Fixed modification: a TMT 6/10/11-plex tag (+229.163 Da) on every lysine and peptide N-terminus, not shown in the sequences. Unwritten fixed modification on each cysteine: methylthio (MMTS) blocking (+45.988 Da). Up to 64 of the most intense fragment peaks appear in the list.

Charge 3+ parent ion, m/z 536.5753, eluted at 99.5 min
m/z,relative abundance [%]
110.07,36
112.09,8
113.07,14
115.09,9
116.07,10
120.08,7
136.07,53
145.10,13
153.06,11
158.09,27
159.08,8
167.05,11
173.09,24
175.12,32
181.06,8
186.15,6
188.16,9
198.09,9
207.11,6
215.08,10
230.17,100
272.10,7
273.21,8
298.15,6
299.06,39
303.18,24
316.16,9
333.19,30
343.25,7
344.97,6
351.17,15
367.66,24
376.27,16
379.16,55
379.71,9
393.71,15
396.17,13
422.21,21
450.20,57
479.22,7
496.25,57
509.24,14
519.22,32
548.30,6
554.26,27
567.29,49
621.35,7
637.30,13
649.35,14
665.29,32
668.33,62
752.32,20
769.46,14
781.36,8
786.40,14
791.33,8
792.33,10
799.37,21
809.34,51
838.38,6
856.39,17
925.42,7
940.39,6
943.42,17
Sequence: CASQSGMTAYGTR (prob. 99%)
Modifications: only the fixed ones
Molecular formula: C61[13C]4H107N18[15N]O22S3
Error: -4.0 ppm
Matched intensity: 68%
Backbone bonds with an ion: 10 of 12
Neutral mass: 1606.704 Da
Order taken from the database: S3-Q4, G11-T12
Ions assigned: 175.12 [y1], 333.19 [y3], 496.25 [y4], 567.29 [y5], 668.33 [y6], 799.37 [y7], 856.39 [y8], 943.42 [y9], 379.16 [b1], 450.20 [b2], 665.29 [b4], 752.32 [b5], 809.34 [b6], 940.39 [b7], 158.09 [y1-NH3], 316.16 [y3-NH3], 479.22 [y4-NH3], 781.36 [y7-H2O], 838.38 [y8-H2O], 925.42 [y9-H2O], 519.22 [b3-H2O], 791.33 [b6-H2O], 351.17 [a1], 422.21 [a2], 509.24 [a3], 637.30 [a4], 145.10 [TA-CO internal], 159.08 [AS internal], 173.09 [TA internal], 112.09 [Imm-R-NH3], 136.07 [Imm-Y], 230.17 [whole tag]

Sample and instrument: The study's record names Mus musculus and Rattus norvegicus. Proteolysis: trypsin. MS instrument: Q Exactive HF.